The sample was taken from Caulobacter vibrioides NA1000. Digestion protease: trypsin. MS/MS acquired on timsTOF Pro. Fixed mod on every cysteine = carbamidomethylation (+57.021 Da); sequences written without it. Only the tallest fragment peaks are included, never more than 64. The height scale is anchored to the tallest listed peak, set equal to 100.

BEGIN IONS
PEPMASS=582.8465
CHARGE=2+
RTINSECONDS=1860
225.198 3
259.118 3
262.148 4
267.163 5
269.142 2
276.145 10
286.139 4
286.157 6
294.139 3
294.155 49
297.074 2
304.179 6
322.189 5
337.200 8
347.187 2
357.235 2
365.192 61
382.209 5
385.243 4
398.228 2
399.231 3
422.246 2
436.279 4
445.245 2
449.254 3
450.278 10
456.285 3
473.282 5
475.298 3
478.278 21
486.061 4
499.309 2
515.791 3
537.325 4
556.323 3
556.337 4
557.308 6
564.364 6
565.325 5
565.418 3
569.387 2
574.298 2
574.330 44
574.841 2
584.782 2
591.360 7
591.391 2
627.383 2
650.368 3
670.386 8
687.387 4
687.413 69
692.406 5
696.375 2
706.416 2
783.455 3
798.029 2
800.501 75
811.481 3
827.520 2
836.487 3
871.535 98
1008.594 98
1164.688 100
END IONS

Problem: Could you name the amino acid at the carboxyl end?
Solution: Arginine, R.

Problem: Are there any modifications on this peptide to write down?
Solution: Negative.

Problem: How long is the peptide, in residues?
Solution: It has 11 residues.

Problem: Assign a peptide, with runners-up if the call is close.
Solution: GVHALLTGLQR (high, 99%)

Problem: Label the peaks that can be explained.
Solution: b3-H2O (276.145), b3 (294.155), internal-HAL (322.189), a4 (337.200), b4 (365.192), internal-LLTG (385.243), y3-NH3 (399.231), a5 (450.278), y4 (473.282), b5 (478.278), y5-H2O (556.323), y5-NH3 (557.308), y5 (574.330), b6 (591.360), y6-NH3 (670.386), y6 (687.413), b7 (692.406), y7 (800.501), y8 (871.535), y9 (1008.594), precursor (1164.688)